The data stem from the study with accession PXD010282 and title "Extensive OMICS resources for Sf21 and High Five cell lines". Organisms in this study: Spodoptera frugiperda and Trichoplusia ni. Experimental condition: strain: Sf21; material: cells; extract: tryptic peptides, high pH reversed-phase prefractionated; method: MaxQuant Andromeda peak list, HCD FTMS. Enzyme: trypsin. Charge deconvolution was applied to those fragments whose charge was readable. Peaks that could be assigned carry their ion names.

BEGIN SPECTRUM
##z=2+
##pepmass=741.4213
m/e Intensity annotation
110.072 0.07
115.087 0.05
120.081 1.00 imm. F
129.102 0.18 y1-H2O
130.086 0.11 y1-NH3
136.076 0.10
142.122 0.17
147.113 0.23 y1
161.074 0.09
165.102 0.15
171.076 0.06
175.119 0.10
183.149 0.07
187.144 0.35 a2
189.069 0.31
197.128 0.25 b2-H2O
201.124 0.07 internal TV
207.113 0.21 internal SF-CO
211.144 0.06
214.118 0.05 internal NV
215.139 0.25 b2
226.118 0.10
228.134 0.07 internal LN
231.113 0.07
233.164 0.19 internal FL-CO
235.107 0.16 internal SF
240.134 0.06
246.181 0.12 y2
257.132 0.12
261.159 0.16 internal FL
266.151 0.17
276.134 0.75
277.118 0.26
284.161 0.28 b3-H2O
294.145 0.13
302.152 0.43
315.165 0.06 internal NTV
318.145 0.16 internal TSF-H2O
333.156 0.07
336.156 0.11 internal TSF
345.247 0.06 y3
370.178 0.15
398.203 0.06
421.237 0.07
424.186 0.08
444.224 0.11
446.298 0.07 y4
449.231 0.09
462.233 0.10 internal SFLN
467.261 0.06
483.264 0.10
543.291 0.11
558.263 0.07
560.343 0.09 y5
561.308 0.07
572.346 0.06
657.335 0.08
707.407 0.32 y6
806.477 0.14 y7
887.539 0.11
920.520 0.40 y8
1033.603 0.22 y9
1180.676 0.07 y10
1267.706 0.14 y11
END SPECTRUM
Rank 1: ITSFLNVFNTVVK
Est. probability: 99%
Elemental formula: C70H112N16O19
Monoisotopic mass: 1480.8290 Da
Intensity explained: 55%
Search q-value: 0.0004
Neutral mass: 1480.828 Da